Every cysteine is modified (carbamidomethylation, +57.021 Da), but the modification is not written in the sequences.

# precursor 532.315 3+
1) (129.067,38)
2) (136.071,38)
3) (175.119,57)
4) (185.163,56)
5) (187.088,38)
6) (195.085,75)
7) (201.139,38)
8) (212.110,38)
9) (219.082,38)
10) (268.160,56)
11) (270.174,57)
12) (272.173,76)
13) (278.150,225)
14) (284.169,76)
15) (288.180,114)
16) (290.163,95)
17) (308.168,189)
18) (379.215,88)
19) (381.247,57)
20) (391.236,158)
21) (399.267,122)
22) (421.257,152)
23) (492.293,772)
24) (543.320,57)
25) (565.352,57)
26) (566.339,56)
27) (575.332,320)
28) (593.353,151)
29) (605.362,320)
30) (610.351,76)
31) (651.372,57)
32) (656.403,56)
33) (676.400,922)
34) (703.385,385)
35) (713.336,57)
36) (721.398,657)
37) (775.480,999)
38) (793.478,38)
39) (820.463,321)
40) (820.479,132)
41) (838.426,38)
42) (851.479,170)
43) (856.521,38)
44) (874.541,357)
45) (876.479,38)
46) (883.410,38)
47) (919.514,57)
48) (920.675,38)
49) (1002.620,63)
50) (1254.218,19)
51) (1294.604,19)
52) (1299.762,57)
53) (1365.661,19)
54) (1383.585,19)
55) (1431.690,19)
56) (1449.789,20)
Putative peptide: HGILATQVVALTLMK
Estimated confidence: almost certain
PTMs: none; Formula: C72H127N19O19S; Calculated monoisotopic mass: 1593.9276 Da; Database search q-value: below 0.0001
Peak labels: 775.48 y7, 676.40 y6, 492.29 b5, 721.40 b7, 703.39 b7-H2O, 874.54 y8, 820.46 b8, 575.33 b6-H2O, 605.36 y5, 278.15 y2, 308.17 b3, 391.24 y3, 421.26 b4, 290.16 b3-H2O, 195.09 b2, 1002.62 y9, 543.32 b11-H2O²⁺, 1299.76 b13-H2O, 856.52 y8-H2O

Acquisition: The enzyme used for digestion was trypsin.